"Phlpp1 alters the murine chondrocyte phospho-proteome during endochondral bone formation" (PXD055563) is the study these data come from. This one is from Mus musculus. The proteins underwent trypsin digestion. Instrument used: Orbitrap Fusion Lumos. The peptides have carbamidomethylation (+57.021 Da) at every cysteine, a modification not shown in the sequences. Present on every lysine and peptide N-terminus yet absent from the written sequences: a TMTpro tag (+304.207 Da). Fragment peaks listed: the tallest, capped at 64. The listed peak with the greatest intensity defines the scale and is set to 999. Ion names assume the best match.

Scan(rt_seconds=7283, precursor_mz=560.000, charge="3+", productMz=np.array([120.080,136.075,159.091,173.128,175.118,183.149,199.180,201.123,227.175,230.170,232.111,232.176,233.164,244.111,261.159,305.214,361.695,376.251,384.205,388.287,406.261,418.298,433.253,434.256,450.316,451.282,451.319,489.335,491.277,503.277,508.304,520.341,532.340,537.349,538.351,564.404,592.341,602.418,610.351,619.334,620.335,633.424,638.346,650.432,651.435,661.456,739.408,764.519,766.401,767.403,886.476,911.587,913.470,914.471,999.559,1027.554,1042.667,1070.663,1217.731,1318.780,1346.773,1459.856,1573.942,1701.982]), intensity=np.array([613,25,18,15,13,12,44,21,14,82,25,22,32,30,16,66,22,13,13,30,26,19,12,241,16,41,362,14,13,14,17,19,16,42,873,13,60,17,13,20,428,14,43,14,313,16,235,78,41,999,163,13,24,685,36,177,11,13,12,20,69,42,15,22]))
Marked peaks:
m/z 120.08: F immonium
m/z 159.09: W immonium
m/z 173.13: internal IS-CO
m/z 199.18: internal LI-CO
m/z 201.12: internal IS
m/z 227.18: internal LI
m/z 233.16: internal FL-CO
m/z 261.16: internal FL
m/z 305.21: whole tag
m/z 406.26: a_1
m/z 434.26: b_1
m/z 451.32: y_1
m/z 520.34: y_2-H2O
m/z 538.35: y_2
m/z 592.34: a_2
m/z 620.34: b_2
m/z 633.42: y_3-H2O
m/z 651.44: y_3
m/z 739.41: a_3
m/z 764.52: y_4
m/z 767.40: b_3
m/z 886.48: a_4
m/z 911.59: y_5
m/z 914.47: b_4
m/z 999.56: a_5
m/z 1027.55: b_5
Proposed peptides:
1. EWFFLISK: uncertain
2. EWFFLLSK: uncertain